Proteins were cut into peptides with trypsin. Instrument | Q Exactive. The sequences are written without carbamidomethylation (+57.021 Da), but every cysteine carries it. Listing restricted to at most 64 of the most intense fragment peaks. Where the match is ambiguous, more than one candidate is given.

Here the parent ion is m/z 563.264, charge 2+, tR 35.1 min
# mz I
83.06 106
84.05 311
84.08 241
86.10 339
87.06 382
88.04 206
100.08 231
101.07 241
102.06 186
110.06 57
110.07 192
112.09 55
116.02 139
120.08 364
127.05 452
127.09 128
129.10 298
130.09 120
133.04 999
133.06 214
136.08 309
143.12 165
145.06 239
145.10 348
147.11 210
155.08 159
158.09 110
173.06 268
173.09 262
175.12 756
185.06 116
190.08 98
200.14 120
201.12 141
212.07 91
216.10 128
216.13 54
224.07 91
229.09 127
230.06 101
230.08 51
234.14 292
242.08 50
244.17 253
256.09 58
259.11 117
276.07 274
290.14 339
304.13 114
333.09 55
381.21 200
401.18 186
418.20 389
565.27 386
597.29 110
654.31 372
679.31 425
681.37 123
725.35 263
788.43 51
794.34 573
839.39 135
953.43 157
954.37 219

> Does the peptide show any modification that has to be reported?
No, there is none to report.

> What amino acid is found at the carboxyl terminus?
Lysine, K.

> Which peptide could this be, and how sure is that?
ATNNAGSEFSK (confident)

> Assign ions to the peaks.
147.11 y1+; 234.14 y2+; 381.21 y3+; 597.29 y5+; 654.31 y6+; 725.35 y7+; 839.39 y8+; 953.43 y9+; 173.09 b2+; 401.18 b4+; 129.10 y1-H2O+; 130.09 y1-NH3+; 216.13 y2-H2O+; 290.14 y5-H2O++; 155.08 b2-H2O+; 145.10 a2+; 216.10 internal AGS; 84.05 immonium E-H2O; 84.08 immonium K-NH3; 87.06 immonium N; 102.06 immonium E; 120.08 immonium F

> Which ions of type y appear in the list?
y1, y2, y3, y5, y6, y7, y8 and y9.

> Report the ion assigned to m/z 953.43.
m/z 953.43, ion y9+, the last 9 residues (NNAGSEFSK), charge 1+.